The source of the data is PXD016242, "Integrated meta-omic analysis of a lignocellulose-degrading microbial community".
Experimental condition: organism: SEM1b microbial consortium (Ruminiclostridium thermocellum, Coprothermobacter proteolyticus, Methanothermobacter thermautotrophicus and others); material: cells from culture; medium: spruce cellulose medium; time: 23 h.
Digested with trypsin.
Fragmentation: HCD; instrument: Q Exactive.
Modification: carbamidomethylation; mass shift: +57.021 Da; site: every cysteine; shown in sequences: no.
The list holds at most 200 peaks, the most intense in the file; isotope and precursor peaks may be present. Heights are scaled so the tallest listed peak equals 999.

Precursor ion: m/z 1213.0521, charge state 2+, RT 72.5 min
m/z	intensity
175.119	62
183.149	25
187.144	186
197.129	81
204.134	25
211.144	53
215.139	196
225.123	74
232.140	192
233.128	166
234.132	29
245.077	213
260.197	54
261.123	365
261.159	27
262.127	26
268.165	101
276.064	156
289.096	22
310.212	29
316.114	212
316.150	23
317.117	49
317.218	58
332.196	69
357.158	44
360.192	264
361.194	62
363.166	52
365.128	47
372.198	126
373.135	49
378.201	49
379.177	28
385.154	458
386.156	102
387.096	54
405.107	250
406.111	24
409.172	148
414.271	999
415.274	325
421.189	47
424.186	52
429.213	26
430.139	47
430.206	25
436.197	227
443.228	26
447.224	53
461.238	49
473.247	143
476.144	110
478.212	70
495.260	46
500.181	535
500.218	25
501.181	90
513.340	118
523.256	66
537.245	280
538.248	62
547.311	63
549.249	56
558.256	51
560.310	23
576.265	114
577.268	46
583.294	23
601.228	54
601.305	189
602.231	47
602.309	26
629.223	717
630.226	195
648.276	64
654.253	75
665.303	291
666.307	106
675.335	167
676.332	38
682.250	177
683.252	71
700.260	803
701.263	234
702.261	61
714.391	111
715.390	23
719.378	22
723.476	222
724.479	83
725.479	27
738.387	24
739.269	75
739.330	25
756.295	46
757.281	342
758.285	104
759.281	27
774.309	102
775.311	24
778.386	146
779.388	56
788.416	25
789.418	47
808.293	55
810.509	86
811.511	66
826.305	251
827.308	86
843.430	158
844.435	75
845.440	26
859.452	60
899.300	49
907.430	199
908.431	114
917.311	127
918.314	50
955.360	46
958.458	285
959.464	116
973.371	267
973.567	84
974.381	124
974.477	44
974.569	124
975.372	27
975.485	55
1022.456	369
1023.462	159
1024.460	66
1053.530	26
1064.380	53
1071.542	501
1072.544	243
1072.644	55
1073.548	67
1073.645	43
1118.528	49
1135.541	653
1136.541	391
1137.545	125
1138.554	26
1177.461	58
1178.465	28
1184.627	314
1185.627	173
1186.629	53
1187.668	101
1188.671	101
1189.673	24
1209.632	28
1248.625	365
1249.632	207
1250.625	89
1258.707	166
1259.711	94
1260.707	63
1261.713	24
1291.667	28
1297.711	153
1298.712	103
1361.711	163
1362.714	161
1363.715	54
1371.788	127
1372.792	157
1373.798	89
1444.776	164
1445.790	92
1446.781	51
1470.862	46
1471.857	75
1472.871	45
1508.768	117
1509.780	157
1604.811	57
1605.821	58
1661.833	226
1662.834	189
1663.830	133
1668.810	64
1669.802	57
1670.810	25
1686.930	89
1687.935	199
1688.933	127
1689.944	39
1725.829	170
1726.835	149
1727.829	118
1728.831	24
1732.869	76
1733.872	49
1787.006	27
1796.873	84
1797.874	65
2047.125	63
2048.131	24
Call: (pyro)-QLCDEAGCFLILDEIQTGM(ox)GR, probability 99%
Elemental formula: C101H161N27O36S3
Mass error: +5.6 ppm
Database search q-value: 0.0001
From protein: Putrescine aminotransferase (Putrescine--2-oxoglutaricacid transaminase) (PATase) (PAT) (COPRO5265_0652, B5Y8A4)
Residues: 211-231
Taxon: Coprothermobacter proteolyticus
Order not fixed by the main ion series: Q1-L2
Assigned peaks: 175.12 is y1 | 197.13 is a2 | 225.12 is b2 | 232.14 is y2 | 245.08 is int(DE) | 261.16 is int(FL) | 276.06 is int(CD) | 289.10 is int(AGC) | 316.11 is int(DEA) | 317.12 is int(DEA) isotope | 357.16 is a3 | 365.13 is int(GCF) | 372.20 is y4-64 | 373.14 is int(DEAG) | 379.18 is y3 | 385.15 is b3 | 386.16 is b3 isotope | 387.10 is int(CDE-18) | 405.11 is int(CDE) | 406.11 is int(CDE) isotope | 421.19 is int(CFL) | 436.20 is y4 | 473.25 is y5-64 | 476.14 is int(CDEA) | 478.21 is int(GCFL) | 500.18 is b4 | 501.18 is b4 isotope | 537.25 is y5 | 538.25 is y5 isotope | 601.23 is a5 | 601.31 is y6-64 | 602.31 is y6-64 isotope | 629.22 is b5 | 630.23 is b5 isotope | 648.28 is y6-17 | 665.30 is y6 | 666.31 is y6 isotope | 682.25 is b6-18 | 683.25 is b6-18 isotope | 700.26 is b6 | 701.26 is b6 isotope | 702.26 is b6 2nd isotope | 714.39 is y7-64 | 715.39 is y7-64 isotope | 739.27 is b7-18 | 757.28 is b7 | 758.29 is b7 isotope | 778.39 is y7 | 779.39 is y7 isotope | 843.43 is y8-64 | 844.44 is y8-64 isotope | 845.44 is y8-64 2nd isotope | 899.30 is b8-18 | 907.43 is y8 | 908.43 is y8 isotope | 917.31 is b8 | 918.31 is b8 isotope | 958.46 is y9-64 | 959.46 is y9-64 isotope | 1022.46 is y9 | 1023.46 is y9 isotope | 1024.46 is y9 2nd isotope | 1064.38 is b9 | 1071.54 is y10-64 | 1072.54 is y10-64 isotope | 1073.55 is y10-64 2nd isotope | 1135.54 is y10 | 1136.54 is y10 isotope | 1137.55 is y10 2nd isotope | 1138.55 is y10 3rd isotope | 1177.46 is b10 | 1178.47 is b10 isotope | 1184.63 is y11-64 | 1185.63 is y11-64 isotope | 1186.63 is y11-64 2nd isotope | 1248.63 is y11 | 1249.63 is y11 isotope | 1250.63 is y11 2nd isotope | 1297.71 is y12-64 | 1298.71 is y12-64 isotope | 1361.71 is y12 | 1362.71 is y12 isotope | 1363.72 is y12 2nd isotope | 1444.78 is y13-64 | 1445.79 is y13-64 isotope | 1508.77 is y13 | 1509.78 is y13 isotope | 1604.81 is y14-64 | 1605.82 is y14-64 isotope | 1661.83 is y15-64 | 1662.83 is y15-64 isotope | 1663.83 is y15-64 2nd isotope | 1668.81 is y14 | 1669.80 is y14 isotope | 1670.81 is y14 2nd isotope | 1725.83 is y15 | 1726.84 is y15 isotope | 1727.83 is y15 2nd isotope | 1728.83 is y15 3rd isotope | 1732.87 is y16-64 | 1733.87 is y16-64 isotope | 1796.87 is y16 | 1797.87 is y16 isotope